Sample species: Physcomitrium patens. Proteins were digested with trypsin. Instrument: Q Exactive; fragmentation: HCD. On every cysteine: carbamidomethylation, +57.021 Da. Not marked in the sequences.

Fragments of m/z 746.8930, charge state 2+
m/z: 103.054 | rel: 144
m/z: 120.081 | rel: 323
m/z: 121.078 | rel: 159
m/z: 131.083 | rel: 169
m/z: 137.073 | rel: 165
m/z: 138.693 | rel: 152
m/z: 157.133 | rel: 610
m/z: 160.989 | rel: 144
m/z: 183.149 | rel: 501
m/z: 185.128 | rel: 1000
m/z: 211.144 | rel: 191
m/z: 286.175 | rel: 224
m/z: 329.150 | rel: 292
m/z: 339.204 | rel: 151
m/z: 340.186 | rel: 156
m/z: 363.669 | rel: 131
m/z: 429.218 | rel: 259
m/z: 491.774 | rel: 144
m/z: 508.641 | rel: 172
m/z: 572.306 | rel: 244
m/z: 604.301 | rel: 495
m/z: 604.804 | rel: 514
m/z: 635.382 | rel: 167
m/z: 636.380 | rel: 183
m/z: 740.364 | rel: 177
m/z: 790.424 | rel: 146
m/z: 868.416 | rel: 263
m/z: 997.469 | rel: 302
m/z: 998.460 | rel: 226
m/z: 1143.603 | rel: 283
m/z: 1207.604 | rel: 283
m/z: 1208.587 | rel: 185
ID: ALTPLEQGEM[+15.9949]LFK (confidence 90%)
Chemical formula: C67H109N15O21S
Calculated mass: 1491.7643 Da
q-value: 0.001
Measured neutral mass: 1491.771 Da
Residues the ladder does not order: A1-L2, P4-L5, G8-K13
Ions assigned: 185.13: b2+; 157.13: a2+; 604.80: y10++ isotope; 183.15: int(PL-CO); 604.30: y10++; 120.08: immonium F; 997.47: y8+; 1143.60: y10-CH4SO+; 1207.60: y10+; 868.42: y7+; 572.31: y10-CH4SO++; 286.18: b3+; 211.14: int(PL); 740.36: y6+; 340.19: int(PLE)